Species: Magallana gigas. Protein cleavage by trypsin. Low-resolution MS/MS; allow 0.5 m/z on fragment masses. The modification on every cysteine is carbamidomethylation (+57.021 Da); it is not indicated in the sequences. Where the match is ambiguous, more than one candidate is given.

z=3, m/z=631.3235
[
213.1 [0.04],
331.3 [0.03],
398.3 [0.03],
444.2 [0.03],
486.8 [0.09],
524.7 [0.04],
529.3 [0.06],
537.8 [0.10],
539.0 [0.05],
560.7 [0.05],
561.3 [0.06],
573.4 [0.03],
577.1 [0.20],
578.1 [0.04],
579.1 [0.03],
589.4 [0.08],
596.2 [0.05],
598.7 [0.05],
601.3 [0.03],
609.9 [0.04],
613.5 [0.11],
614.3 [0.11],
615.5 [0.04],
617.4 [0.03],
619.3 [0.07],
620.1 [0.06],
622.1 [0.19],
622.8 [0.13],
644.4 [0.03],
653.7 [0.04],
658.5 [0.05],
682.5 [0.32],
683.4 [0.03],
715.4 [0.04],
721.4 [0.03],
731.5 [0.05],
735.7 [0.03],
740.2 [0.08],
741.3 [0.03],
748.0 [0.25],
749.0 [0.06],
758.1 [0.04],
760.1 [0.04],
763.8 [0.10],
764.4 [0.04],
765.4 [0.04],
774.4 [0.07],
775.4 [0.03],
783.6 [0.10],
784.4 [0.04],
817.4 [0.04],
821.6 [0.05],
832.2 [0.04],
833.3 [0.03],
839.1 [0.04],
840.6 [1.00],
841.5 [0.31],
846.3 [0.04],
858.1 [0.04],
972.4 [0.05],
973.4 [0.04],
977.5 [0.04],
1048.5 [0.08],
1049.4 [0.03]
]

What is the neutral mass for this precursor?
(m/z − 1.00728) × 3 = 1890.949 Da.

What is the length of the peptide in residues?
A total of 17 residues.

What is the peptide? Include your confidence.
VINAMGEPIKVYGETDR [0.99]

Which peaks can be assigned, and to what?
mz,ion
213.1,b2
577.1,y5
578.1,y5 M+1
589.4,y10++
653.7,y11++
682.5,y12++
740.2,y6
741.3,y6 M+1
748.0,y13++
783.6,y14++
840.6,y15++

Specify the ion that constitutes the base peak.
That peak, m/z 840.6, is y15++: the last 15 residues (NAMGEPIKVYGETDR), charge 2+.

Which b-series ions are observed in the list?
b2.

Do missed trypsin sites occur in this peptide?
Missed sites: 1, after K10.

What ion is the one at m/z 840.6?
The signal at m/z 840.6 is annotated y15++: the last 15 residues (NAMGEPIKVYGETDR), charge 2+.